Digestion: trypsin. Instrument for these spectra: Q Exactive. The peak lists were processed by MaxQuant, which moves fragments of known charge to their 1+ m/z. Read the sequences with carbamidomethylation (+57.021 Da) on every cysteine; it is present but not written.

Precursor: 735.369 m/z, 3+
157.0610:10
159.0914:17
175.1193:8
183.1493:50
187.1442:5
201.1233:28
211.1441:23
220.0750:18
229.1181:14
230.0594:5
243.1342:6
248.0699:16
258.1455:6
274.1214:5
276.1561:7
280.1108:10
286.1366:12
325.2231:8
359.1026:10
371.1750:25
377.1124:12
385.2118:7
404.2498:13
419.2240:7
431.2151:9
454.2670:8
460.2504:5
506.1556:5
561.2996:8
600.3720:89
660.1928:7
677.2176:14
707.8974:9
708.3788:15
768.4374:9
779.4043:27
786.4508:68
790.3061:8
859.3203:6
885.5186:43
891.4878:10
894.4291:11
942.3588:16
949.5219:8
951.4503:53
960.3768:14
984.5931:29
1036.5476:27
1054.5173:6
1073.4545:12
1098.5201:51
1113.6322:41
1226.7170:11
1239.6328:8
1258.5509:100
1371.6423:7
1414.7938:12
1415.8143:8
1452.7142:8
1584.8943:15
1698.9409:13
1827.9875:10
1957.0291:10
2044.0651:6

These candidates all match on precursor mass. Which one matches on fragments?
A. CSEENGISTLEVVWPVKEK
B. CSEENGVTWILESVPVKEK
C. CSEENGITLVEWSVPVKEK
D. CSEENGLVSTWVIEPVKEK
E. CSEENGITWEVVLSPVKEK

A (CSEENGISTLEVVWPVKEK). The counts of b and y ions that match are 20 for A, 12 for B, 15 for C, 15 for D and 15 for E.

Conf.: firm
Peak labels: 159.0914 is immonium W | 201.1233 is internal IS | 220.0750 is a2 | 229.1181 is internal EV | 230.0594 is b2-H2O | 243.1342 is internal LE | 248.0699 is b2 | 258.1455 is y2-H2O | 276.1561 is y2 | 325.2231 is internal PVK | 359.1026 is b3-H2O | 377.1124 is b3 | 385.2118 is y6-NH3^2 | 404.2498 is y3 | 431.2151 is internal STLE | 454.2670 is internal PVKE | 506.1556 is b4 | 600.3720 is y5 | 660.1928 is b6-NH3 | 677.2176 is b6 | 707.8974 is y12^2 | 768.4374 is y6-H2O | 786.4508 is y6 | 790.3061 is b7 | 859.3203 is b8-H2O | 885.5186 is y7 | 960.3768 is b9-H2O | 984.5931 is y8 | 1073.4545 is b10-H2O | 1113.6322 is y9 | 1226.7170 is y10 | 1414.7938 is y12 | 1584.8943 is y14 | 1698.9409 is y15 | 1827.9875 is y16 | 1957.0291 is y17 | 2044.0651 is y18